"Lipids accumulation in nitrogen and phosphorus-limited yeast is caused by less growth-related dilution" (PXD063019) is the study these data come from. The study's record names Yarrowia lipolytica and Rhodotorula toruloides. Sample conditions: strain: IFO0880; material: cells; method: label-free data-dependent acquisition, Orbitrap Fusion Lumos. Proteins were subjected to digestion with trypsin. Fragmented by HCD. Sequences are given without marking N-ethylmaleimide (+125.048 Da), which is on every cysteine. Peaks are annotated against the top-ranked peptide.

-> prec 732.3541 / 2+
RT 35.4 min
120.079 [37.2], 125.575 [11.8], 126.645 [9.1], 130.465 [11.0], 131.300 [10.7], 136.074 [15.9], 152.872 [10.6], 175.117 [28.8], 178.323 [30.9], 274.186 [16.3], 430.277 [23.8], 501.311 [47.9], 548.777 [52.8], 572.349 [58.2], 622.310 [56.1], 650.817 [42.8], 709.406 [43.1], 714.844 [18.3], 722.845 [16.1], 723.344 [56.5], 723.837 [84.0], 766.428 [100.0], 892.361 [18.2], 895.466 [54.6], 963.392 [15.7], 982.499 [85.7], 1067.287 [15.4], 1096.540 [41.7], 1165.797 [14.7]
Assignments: y1 at 175.117, y4 at 430.277, y5 at 501.311, y6 at 572.349, y7 at 709.406, y8 at 766.428, y9 at 895.466, y10 at 982.499, y11 at 1096.540, y11(2+) at 548.777, y12(2+) at 622.310, y13(2+) at 650.817, b8 at 892.361, b9 at 963.392, p-18(2+) at 723.344, p-17(2+) at 723.837, immonium F at 120.079, immonium Y at 136.074
Candidate sequences:
#1 YGFNSEGHAAALAR, probability 0.99
Modifications: none | Theoretical neutral mass: 1462.6953 Da | Bonds covered: 11 of 13 | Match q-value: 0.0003 | Precursor neutral mass: 1462.694 Da | Residues the ladder does not order: A11-A13